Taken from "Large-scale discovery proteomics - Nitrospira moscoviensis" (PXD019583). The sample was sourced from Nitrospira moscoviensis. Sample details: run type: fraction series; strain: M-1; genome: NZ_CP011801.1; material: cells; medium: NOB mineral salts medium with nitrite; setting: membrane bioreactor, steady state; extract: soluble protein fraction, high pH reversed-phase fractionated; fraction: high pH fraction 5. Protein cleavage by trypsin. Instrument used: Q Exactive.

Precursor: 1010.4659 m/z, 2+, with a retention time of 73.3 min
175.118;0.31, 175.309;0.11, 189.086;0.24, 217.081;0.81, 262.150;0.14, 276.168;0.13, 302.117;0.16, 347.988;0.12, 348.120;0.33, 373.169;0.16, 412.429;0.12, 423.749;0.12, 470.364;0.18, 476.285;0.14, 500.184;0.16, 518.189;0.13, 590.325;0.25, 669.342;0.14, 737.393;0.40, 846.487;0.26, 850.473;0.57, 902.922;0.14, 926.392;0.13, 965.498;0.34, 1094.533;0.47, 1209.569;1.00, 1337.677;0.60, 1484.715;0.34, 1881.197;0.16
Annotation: 175.12: y(1)+; 189.09: a(2)+; 217.08: b(2)+; 262.15: y(2)+; 276.17: int(FK); 348.12: b(3)+; 373.17: int(KDE); 476.29: y(4)+; 518.19: b(5)-H2O+; 590.33: y(5)+; 669.34: y(11)++; 737.39: y(6)+; 850.47: y(7)+; 926.39: b(8)+; 965.50: y(8)+; 1094.53: y(9)+; 1209.57: y(10)+; 1337.68: y(11)+; 1484.72: y(12)+
Putative peptide: SEMSTFKDEDIFNTISR [very strong]
Chemical formula: C86H134N22O32S; Monoisotopic mass: 2018.9255 Da; Matched intensity: 81%; Backbone bonds with an ion: 13 of 16